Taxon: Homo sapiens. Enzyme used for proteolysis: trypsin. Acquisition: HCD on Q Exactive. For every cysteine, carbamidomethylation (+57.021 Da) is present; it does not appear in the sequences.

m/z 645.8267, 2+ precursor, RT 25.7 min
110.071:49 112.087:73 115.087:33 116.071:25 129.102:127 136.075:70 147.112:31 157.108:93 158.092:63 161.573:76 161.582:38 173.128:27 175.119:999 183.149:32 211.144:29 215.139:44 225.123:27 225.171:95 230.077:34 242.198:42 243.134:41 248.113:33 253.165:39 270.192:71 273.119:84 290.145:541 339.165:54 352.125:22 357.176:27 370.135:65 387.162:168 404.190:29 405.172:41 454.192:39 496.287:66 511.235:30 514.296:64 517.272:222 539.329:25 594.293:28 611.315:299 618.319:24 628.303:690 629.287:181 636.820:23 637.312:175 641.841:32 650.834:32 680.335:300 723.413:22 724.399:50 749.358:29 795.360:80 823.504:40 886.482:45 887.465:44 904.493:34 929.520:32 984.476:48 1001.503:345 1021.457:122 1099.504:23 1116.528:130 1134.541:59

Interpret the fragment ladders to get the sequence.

Neutral precursor mass: 1289.639 Da, from m/z 645.8267 at charge 2+.

Beginning at water plus a proton (19.018), read the y ions from the C-terminus:
y1 175.119: +156.101 = R
y2 290.145: +115.026 = D
y3 404.190: +114.045 = N
y5 680.335: +276.145 = possibly L/I + Y (order not shown)
y6 795.360: +115.025 = possibly D
y8 1021.457: +226.097 = possibly E + P (order not shown)
y9 1134.541: +113.084 = L/I
Between the last y ion and the whole peptide (MH+): 156.11 = R

For the b series, read from the N-terminus and start from a proton (1.007):
b2 270.192: +269.185 = possibly L/I + R (order not shown)
b4 496.287: +226.095 = possibly E + P (order not shown)
b5 611.315: +115.028 = possibly D
b6 724.399: +113.084 = L/I
b7 887.465: +163.066 = Y
b8 1001.503: +114.038 = N
b9 1116.528: +115.025 = D
The gap from the last b ion to the whole peptide (MH+, less water) is 156.11, which corresponds to R

Reading, N- to C-terminus: RL<gap 226.095><gap 115.028>LYNDR (unresolved stretches are given as masses). Mass does not tell L from I, so L stands for either.

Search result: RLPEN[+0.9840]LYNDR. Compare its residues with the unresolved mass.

PE weighs 226.095, for the gap of 226.095.
N[+0.9840] weighs 115.027, for the gap of 115.028.
Total: 1289.636 Da calculated, 1289.639 Da from the precursor.

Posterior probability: 0.99
Identified fragments:
  112.087 immonium R-NH3
  136.075 immonium Y
  157.108 y1-H2O
  158.092 y1-NH3
  175.119 y1
  183.149 internal LP-CO
  211.144 internal LP
  230.077 internal ND
  242.198 a2
  253.165 b2-NH3
  270.192 b2
  273.119 y2-NH3
  290.145 y2
  387.162 y3-NH3
  404.190 y3
  454.192 y7-NH3^2+
  496.287 b4
  511.235 y8^2+
  594.293 b5-NH3
  611.315 b5
  636.820 parent-H2O^2+
  637.312 parent-NH3^2+
  680.335 y5
  724.399 b6
  795.360 y6
  887.465 b7
  984.476 b8-NH3
  1001.503 b8
  1021.457 y8
  1099.504 b9-NH3
  1116.528 b9
  1134.541 y9